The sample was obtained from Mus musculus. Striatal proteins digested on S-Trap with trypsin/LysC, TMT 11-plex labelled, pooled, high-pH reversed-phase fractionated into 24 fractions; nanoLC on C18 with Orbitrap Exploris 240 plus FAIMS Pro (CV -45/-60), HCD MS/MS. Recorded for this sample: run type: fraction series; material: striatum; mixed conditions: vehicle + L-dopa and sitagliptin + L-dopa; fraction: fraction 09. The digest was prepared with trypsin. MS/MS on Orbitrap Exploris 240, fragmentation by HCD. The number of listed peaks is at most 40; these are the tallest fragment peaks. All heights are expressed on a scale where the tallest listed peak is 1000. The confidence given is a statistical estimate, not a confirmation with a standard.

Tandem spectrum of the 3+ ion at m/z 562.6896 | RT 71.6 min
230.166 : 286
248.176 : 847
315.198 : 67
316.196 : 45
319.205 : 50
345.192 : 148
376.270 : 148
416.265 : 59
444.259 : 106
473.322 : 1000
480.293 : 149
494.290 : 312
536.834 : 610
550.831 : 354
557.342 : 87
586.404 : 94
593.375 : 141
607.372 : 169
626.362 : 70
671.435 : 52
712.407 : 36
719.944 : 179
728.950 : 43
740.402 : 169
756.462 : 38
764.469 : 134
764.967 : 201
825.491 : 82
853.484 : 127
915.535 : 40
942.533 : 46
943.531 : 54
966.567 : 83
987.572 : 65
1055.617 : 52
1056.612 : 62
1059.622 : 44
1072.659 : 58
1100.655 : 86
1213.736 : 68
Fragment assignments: 376.270: y1 +K(tmt), 473.322: y2 +P, 586.404: y3 +I, 671.435: y8^2, 345.192: b1 +(tmt)-D, 1100.655: b6, 550.831: b6^2, 1213.736: b7 +I, 607.372: b7^2, 1072.659: a6, 230.166: tag ion
Plausible peptides:
- (tmt)-DLK(tmt)DLGIPK(tmt) (favoured)
- (tmt)-DLK(tmt)DGLIPK(tmt) (outside chance)
Measured neutral mass: 1685.047 Da